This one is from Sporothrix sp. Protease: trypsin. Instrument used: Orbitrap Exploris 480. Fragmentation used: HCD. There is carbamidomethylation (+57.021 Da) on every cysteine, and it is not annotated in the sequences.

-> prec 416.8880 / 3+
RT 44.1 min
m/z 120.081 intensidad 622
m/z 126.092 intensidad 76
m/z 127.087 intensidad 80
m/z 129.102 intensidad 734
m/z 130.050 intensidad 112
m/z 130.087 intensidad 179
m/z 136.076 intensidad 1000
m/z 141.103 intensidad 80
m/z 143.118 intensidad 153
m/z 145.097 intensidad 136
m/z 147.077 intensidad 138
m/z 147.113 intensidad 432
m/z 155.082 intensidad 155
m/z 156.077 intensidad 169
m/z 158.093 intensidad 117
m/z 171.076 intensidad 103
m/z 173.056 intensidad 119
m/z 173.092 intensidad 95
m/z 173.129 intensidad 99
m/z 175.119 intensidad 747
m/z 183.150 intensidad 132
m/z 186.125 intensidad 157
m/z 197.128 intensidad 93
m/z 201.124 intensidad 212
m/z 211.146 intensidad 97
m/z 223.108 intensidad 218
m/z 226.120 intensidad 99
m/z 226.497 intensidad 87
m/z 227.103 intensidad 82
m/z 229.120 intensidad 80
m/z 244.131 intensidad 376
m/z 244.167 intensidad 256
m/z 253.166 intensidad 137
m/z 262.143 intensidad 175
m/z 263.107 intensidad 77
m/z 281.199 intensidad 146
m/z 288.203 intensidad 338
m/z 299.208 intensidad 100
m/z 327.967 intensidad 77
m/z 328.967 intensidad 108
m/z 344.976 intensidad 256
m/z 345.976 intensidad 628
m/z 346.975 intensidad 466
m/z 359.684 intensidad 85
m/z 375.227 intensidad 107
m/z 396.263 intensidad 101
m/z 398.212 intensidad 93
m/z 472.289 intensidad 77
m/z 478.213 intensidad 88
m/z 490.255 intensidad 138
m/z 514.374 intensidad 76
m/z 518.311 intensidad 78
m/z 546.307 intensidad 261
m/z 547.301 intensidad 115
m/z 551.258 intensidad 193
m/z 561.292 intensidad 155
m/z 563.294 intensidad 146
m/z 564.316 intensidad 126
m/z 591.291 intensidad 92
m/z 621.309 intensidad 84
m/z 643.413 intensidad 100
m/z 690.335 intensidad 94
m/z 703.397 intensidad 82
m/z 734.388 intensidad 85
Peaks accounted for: 147.11 is y1 +K, 262.14 is y2 +D, 375.23 is y3 +L, 490.26 is y4 +D, 561.29 is y5 +A, 690.34 is y6 +E, 186.13 is b2 +GK, 299.21 is b3 +L, 396.26 is b4 +P, 129.10 is y1-H2O, 130.09 is y1-NH3, 244.13 is y2-H2O, 281.20 is b3-H2O, 141.10 is b3-H2O²⁺, 136.08 is imm(Y)
Proposed peptide: GKLPYEADLDK
Match confidence: 99%
Mods: none
Matched intensity: 33%
Observed mass: 1247.642 Da
Order not shown by the fragments: G1-K2